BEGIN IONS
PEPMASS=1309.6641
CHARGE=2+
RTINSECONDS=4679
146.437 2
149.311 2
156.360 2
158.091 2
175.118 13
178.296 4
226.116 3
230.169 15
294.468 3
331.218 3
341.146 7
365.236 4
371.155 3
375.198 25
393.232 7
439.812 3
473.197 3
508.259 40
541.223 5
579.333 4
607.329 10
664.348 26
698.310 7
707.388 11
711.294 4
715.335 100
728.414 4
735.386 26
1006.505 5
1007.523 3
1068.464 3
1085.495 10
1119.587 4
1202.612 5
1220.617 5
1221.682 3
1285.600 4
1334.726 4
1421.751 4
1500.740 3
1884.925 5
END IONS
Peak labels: 715.335 [y6]; 508.259 [b2]; 664.348 [b4]; 735.386 [b5]; 375.198 [y3]; 230.169 [intact tag]; 175.118 [y1]; 707.388 [a5]; 607.329 [b3]; 393.232 [b1]; 341.146 [int DPQ]; 698.310 [y6-NH3]; 541.223 [int PQDAE]; 1006.505 [b8]; 1202.612 [b10-H2O]; 365.236 [a1]; 1119.587 [b9]; 579.333 [a3]; 1285.600 [y12]; 226.116 [int PQ]; 371.155 [int PGTD]; 1068.464 [y10-NH3]; 473.197 [y4-NH3]; 158.091 [y1-NH3]
Proposed sequence: [+229.1629]-YDVGAPSSITISLPGTDPQDAER (99%)
Modifications: a TMT 6/10/11-plex tag on the N-terminus; Elemental formula: C110[13C]4H181N28[15N]O41; Theoretical neutral mass: 2617.3074 Da; Precursor mass error: +2.4 ppm; Matched intensity: 84%; Backbone bonds with an ion: 11 of 22; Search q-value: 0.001; Observed mass: 2617.314 Da; Stretches of unproven order: P6-S8, T10-I11, S12-D17, P18-D20, A21-E22

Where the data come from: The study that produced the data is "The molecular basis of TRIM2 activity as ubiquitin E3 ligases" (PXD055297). The study's record names Homo sapiens and Mus musculus. The study identifies ubiquitination substrates of the E3 ligase TRIM2 with ubiquitin-specific proximity labelling and TMT proteomics in transfected HEK293-T cells, maps TMEM106B ubiquitination sites and interactors, and profiles the full proteome of wild type versus TRIM2/TRIM3 double knockout mouse stem cell-derived neurons. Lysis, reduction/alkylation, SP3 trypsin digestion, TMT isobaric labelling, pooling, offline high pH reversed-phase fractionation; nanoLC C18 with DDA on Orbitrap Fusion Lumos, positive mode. The sample was digested using trypsin. For these spectra the fragmentation method was HCD.